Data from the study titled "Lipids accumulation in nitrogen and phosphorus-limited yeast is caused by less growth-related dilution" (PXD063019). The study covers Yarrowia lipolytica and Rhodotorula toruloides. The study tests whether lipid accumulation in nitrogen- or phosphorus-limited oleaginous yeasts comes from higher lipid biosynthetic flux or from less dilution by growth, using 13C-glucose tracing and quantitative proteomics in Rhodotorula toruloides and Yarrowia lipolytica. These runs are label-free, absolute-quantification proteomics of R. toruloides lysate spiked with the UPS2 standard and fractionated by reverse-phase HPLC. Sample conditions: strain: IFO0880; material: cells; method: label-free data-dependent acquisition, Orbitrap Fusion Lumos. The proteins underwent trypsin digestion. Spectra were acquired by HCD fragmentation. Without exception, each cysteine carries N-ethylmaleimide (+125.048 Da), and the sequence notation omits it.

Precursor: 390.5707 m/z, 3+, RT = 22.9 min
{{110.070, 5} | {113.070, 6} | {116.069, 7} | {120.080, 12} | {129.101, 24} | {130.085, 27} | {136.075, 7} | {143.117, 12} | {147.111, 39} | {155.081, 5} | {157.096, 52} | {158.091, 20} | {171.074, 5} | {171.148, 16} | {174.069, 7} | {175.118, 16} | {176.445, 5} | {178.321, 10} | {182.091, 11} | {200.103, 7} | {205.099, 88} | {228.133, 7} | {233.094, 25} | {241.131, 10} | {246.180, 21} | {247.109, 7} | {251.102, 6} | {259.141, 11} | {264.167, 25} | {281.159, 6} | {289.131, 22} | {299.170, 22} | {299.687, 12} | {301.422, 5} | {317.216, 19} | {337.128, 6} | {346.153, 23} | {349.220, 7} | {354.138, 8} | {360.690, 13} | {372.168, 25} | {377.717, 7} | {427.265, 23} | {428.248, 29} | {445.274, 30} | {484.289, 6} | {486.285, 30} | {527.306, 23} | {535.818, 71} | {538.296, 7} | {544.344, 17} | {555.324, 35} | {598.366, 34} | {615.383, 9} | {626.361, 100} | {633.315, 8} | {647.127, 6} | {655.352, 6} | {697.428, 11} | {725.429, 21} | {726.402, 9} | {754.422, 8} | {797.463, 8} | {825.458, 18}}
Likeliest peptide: VVREAAVQAVK (very high)
Mods: none
Cleavages seen: 9 of 10
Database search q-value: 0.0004
Order not fixed by the main ion series: R3-E4
Interpreted peaks:
{{110.070, 5} [n/a] | {113.070, 6} [n/a] | {116.069, 7} [n/a] | {120.080, 12} [n/a] | {129.101, 24} [y1-H2O] | {130.085, 27} [y1-NH3] | {136.075, 7} [n/a] | {143.117, 12} [n/a] | {147.111, 39} [y1] | {155.081, 5} [n/a] | {157.096, 52} [n/a] | {158.091, 20} [n/a] | {171.074, 5} [n/a] | {171.148, 16} [a2] | {174.069, 7} [n/a] | {175.118, 16} [n/a] | {176.445, 5} [n/a] | {178.321, 10} [n/a] | {182.091, 11} [n/a] | {200.103, 7} [int(QA)] | {205.099, 88} [n/a] | {228.133, 7} [int(VQ)] | {233.094, 25} [n/a] | {241.131, 10} [n/a] | {246.180, 21} [y2] | {247.109, 7} [n/a] | {251.102, 6} [n/a] | {259.141, 11} [n/a] | {264.167, 25} [n/a] | {281.159, 6} [n/a] | {289.131, 22} [n/a] | {299.170, 22} [int(AVQ)] | {299.687, 12} [n/a] | {301.422, 5} [n/a] | {317.216, 19} [y3] | {337.128, 6} [n/a] | {346.153, 23} [n/a] | {349.220, 7} [n/a] | {354.138, 8} [n/a] | {360.690, 13} [n/a] | {372.168, 25} [n/a] | {377.717, 7} [n/a] | {427.265, 23} [y4-H2O] | {428.248, 29} [y4-NH3] | {445.274, 30} [y4] | {484.289, 6} [b4] | {486.285, 30} [y9++] | {527.306, 23} [y10-NH3++] | {535.818, 71} [y10++] | {538.296, 7} [b5-NH3] | {544.344, 17} [y5] | {555.324, 35} [b5] | {598.366, 34} [a6] | {615.383, 9} [y6] | {626.361, 100} [b6] | {633.315, 8} [n/a] | {647.127, 6} [n/a] | {655.352, 6} [n/a] | {697.428, 11} [n/a] | {725.429, 21} [b7] | {726.402, 9} [n/a] | {754.422, 8} [n/a] | {797.463, 8} [n/a] | {825.458, 18} [n/a]}